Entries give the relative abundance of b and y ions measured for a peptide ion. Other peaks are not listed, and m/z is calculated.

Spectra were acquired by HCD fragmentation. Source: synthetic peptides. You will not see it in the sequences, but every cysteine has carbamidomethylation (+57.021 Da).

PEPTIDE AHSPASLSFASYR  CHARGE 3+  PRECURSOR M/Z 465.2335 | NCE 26
175.119;7 y1
209.103;12 b2
248.629;2 y4++
276.132;3 b6++
296.135;15 b3
322.164;12 y5++
332.674;4 b7++
338.182;7 y2
365.680;5 y6++
376.190;7 b8++
393.188;1 b4
425.214;46 y3
449.725;1 b9++
464.225;9 b5
485.243;1 b10++
496.251;100 y4
549.783;1 y10++
551.257;29 b6
643.320;59 y5
664.341;20 b7
730.352;62 y6
751.373;15 b8
843.436;2 y7
898.442;2 b9
930.468;1 y8

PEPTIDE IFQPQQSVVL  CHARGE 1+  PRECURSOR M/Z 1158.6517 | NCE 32
231.170;8 y2
261.160;44 b2
389.218;100 b3
486.271;15 b4
545.329;18 y5
614.330;24 b5
742.388;22 b6
770.441;80 y7
829.420;20 b7
928.489;15 b8

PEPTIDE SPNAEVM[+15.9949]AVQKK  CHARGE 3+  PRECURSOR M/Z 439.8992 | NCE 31
147.113;60 y1
185.092;57 b2
251.671;9 y4++
275.208;29 y2
287.190;11 y5++
299.135;6 b3
360.707;30 y6++
370.172;21 b4
403.266;35 y3
410.241;32 y7++
474.763;22 y8++
499.215;41 b5
502.335;42 y4
510.281;68 y9++
567.303;100 y10++
573.372;89 y5
598.283;43 b6
615.829;33 y11++
720.407;31 y6
745.319;10 b7
819.476;18 y7
948.518;13 y8

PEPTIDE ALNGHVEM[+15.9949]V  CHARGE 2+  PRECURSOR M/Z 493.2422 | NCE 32
118.086;31 y1
185.128;83 b2
265.122;37 y2
296.664;2 b6++
299.171;4 b3
356.193;3 b4
361.185;16 b7++
394.164;2 y3
434.703;2 b8++
457.724;3 y8++
493.252;20 b5
592.320;33 b6
630.292;22 y5
687.313;22 y6
721.363;100 b7
801.356;81 y7
868.398;36 b8
914.440;6 y8

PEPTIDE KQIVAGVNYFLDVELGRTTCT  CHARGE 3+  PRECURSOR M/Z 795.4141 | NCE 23
120.066;20 y1
280.096;41 y2
370.245;8 b3
381.144;11 y3
469.313;13 b4
487.277;15 b9++
540.350;10 b5
560.811;18 b10++
617.353;8 b11++
632.814;9 y11++
638.293;8 y5
674.867;54 b12++
695.314;100 y6
696.440;7 b7
724.401;22 b13++
788.922;44 b14++
808.398;46 y7
810.483;12 b8
845.464;18 b15++
937.441;51 y8
952.025;49 b17++
973.547;19 b9
1002.549;31 b18++
1036.509;13 y9
1053.073;57 b19++
1120.615;16 b10
1133.089;12 b20++
1151.536;18 y10
1348.726;6 b12

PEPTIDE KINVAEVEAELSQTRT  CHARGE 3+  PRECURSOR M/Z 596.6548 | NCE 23
120.066;6 y1
242.186;1 b2
253.140;2 y4++
263.671;1 b5++
276.167;8 y2
296.656;8 y5++
328.192;2 b6++
353.198;15 y6++
356.229;1 b3
377.214;26 y3
377.727;7 b7++
417.719;3 y7++
442.248;17 b8++
453.238;8 y8++
455.298;8 b4
477.766;22 b9++
505.273;30 y4
517.759;2 y9++
526.335;6 b5
542.288;36 b10++
567.293;2 y10++
592.305;100 y5
598.830;15 b11++
642.346;11 b12++
655.377;24 b6
705.389;40 y6
754.446;25 b7
756.899;4 b14++
834.432;20 y7
834.949;22 b15++
883.488;30 b8
905.469;14 y8
954.525;19 b9
1034.511;4 y9
1083.568;43 b10
1196.652;3 b11

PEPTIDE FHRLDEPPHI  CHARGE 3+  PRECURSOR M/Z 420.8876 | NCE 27
132.102;13 y1
232.137;5 y4++
269.161;19 y2
285.135;15 b2
335.177;39 b5++
366.214;17 y3
399.698;39 b6++
448.225;100 b7++
463.266;30 y4
488.764;29 y8++
496.751;19 b8++
557.294;59 y9++
565.281;3 b9++
592.309;4 y5
669.347;10 b5
798.389;17 b6
820.420;3 y7
895.442;3 b7

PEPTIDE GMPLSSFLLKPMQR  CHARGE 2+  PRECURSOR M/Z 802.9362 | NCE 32
175.119;8 y1
189.069;5 b2
286.122;15 b3
303.178;3 y2
399.206;5 b4
434.218;2 y3
443.271;1 y7++
486.238;1 b5
516.805;3 y8++
531.271;81 y4
560.321;7 y9++
573.270;1 b6
586.331;1 b11++
603.837;22 y10++
659.366;45 y5
660.379;18 y11++
708.905;100 y12++
720.339;2 b7
772.450;45 y6
774.425;2 y13++
833.423;3 b8
885.534;34 y7
946.507;2 b9
1032.602;24 y8
1119.634;29 y9
1171.654;1 b11
1206.666;47 y10
1302.695;1 b12
1319.750;12 y11
1416.803;15 y12